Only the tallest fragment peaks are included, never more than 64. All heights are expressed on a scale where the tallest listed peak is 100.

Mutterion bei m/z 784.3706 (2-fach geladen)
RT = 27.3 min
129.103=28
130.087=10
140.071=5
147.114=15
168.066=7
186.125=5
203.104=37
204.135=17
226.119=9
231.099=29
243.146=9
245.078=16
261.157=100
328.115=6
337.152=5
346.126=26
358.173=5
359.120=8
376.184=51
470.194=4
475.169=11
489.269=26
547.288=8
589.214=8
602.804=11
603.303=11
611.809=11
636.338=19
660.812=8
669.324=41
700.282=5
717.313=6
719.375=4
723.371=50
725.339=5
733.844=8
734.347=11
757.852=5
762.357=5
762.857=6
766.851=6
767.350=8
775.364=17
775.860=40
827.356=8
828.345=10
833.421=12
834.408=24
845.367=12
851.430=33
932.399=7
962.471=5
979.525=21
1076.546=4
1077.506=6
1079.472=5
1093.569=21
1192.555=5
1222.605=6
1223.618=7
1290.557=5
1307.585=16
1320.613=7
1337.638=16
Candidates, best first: {"TEDENKQSFLDGGK": "almost certain"}
PTMs: none
Molecular formula: C65H102N18O27
Monoisotopic mass: 1566.7162 Da
Mass error: +6.7 ppm
Intensity explained: 92%
Backbone bonds with an ion: 13 of 13
Protein match: Torsin-1A-interacting protein 2 (TOR1AIP2, Q8NFQ8)
Labelled peaks: 261.157 y3 | 376.184 y4 | 723.371 y7 | 669.324 y12(2+) | 775.860 prec-NH3(2+) | 203.104 a2 | 851.430 y8 | 231.099 b2 | 129.103 y1-H2O | 489.269 y5 | 346.126 b3 | 834.408 y8-NH3 | 1093.569 y10 | 979.525 y9 | 636.338 y6 | 204.135 y2 | 775.364 prec-H2O(2+) | 1307.585 b11 | 1337.638 y12 | 245.078 internal ED | 147.114 y1 | 845.367 b7 | 833.421 y8-H2O | 475.169 b4 | 603.303 y11-H2O(2+) M+1 | 602.804 y11-H2O(2+) | 734.347 y13(2+) M+1 | 611.809 y11(2+) | 828.345 b7-NH3 | 130.087 y1-NH3 | 243.146 y3-H2O | 660.812 y12-NH3(2+) | 547.288 y10(2+) | 733.844 y13(2+) | 827.356 b7-H2O | 359.120 internal DEN | 589.214 b5 | 932.399 b8 | 1320.613 y12-NH3 | 1223.618 y11 M+1 | 1222.605 y11 | 717.313 b6 | 328.115 b3-H2O | 1192.555 b10 | 1079.472 b9 | 1290.557 b11-NH3 | 358.173 y4-H2O | 186.125 y2-H2O | 700.282 b6-NH3 | 1076.546 y10-NH3

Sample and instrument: Sample from Homo sapiens. Digested with trypsin. Fragmentation: HCD.